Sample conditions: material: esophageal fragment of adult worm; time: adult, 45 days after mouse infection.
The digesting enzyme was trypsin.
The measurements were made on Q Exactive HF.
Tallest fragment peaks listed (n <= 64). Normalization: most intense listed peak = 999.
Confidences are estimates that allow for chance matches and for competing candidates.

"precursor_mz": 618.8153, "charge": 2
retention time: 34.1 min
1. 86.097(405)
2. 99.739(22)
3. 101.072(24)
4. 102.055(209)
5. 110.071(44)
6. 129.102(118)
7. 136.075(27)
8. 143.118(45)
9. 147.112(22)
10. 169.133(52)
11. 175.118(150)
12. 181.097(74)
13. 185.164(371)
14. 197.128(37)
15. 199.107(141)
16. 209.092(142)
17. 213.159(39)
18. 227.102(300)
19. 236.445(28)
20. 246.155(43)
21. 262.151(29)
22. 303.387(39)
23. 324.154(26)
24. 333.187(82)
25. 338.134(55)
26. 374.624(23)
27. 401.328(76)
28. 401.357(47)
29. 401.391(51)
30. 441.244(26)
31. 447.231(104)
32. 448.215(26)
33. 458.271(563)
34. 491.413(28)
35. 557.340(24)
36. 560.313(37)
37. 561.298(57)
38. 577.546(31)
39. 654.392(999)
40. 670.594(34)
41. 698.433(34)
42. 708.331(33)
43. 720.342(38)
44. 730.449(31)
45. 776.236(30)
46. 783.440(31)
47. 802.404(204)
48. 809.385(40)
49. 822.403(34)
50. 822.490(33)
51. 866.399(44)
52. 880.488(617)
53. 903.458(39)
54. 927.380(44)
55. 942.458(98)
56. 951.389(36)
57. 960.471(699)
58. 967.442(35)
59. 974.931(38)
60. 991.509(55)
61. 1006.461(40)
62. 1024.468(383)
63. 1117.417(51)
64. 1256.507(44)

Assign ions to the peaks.
175.118 -> y1 | 246.155 -> y2 | 333.187 -> y3 | 448.215 -> y4 | 561.298 -> y5 | 708.331 -> y6 | 809.385 -> y7 | 866.399 -> y8 | 967.442 -> y9 | 1024.468 -> y10 | 213.159 -> b2 | 802.404 -> y8-CH4SO | 960.471 -> y10-CH4SO | 1006.461 -> y10-H2O | 185.164 -> a2 | 86.097 -> imm L/I

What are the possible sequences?
VIGTGTM(ox)LDSAR
P(correct): 99%

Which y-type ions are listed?
y1, y2, y3, y4, y5, y6, y7, y8, y9 and y10.